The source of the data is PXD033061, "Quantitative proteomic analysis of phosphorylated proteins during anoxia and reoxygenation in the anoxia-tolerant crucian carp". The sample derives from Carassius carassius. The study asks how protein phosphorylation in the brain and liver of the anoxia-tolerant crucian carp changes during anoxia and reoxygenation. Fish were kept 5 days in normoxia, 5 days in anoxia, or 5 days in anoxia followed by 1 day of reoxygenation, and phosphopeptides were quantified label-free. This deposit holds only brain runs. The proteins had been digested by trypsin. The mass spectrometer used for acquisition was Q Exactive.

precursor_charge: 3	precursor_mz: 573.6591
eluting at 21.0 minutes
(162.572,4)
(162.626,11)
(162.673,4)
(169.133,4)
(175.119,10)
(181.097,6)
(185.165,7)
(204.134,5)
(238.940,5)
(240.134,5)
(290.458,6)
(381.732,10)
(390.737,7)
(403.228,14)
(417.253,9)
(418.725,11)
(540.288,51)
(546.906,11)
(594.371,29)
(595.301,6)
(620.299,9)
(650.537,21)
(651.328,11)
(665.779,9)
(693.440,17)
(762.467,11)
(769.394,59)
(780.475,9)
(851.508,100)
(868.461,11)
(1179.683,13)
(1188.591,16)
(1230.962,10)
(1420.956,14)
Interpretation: VLRPQVSAVTQHAQGK
Reliability: almost certain
PTMs: none; Chemical formula: C74H127N25O22; Matched intensity: 67%; From protein: Cytoplasmic dynein 1 heavy chain 1 (LOC113098458, A0A6P6PDZ4); Location: 482-497; Neutral mass: 1717.955 Da
Peaks accounted for:
a2	185.165
y2	204.134
b7-H2O^2	381.732
b7^2	390.737
y4	403.228
b8-H2O^2	417.253
y5	540.288
b5	594.371
b6	693.440
b7-H2O	762.467
y7	769.394
b7	780.475
b8	851.508
y8	868.461
b11	1179.683